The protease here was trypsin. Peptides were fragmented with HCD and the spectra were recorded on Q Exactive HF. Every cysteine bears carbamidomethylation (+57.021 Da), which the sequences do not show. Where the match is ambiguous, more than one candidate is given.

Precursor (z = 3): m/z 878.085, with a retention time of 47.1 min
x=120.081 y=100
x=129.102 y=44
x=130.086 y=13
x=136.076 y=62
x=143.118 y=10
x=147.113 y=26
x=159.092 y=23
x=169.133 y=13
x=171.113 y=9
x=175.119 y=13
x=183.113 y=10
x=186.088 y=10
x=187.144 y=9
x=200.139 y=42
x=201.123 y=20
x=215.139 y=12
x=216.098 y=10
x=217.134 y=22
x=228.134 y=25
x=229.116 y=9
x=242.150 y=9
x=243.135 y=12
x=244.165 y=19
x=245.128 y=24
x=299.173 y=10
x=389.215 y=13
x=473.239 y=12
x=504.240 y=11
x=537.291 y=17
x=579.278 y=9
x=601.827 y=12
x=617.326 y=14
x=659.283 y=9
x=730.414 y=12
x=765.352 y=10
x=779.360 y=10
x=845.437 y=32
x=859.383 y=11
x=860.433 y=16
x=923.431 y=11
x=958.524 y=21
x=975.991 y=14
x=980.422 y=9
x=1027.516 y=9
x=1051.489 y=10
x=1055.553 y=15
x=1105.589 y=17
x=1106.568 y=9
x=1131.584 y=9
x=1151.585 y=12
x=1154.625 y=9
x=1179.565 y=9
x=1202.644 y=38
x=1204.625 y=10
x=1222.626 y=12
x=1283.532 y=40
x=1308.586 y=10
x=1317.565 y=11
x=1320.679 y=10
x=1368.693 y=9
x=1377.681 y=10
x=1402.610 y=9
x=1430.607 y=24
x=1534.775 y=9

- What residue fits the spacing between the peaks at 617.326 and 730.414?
  The observed gap, 113.088, agrees with the residue mass of leucine or isoleucine (L/I), 113.084.

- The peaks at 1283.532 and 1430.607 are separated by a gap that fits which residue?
  Observed 147.075, residue mass 147.068, matched to phenylalanine (F).

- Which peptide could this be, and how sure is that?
  LDDTRYTDSSEFPFIDILDGGQK
Probability correct: 99%
Not ruled out: -

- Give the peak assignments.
  120.081 -> immonium F, 129.102 -> y1-H2O, 130.086 -> y1-NH3, 136.076 -> immonium Y, 147.113 -> y1, 186.088 -> int GQ, 201.123 -> a2, 217.134 -> int FP-CO, 229.116 -> b2, 245.128 -> int FP, 389.215 -> y4, 473.239 -> int PFID, 504.240 -> y5, 601.827 -> y11^2+, 617.326 -> y6, 730.414 -> y7, 845.437 -> y8, 958.524 -> y9, 980.422 -> b8, 1105.589 -> y10, 1202.644 -> y11, 1283.532 -> b11, 1402.610 -> a12, 1430.607 -> b12

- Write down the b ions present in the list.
  b2, b8, b11 and b12.

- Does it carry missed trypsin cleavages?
  Missed cleavage count: 1; located after R5.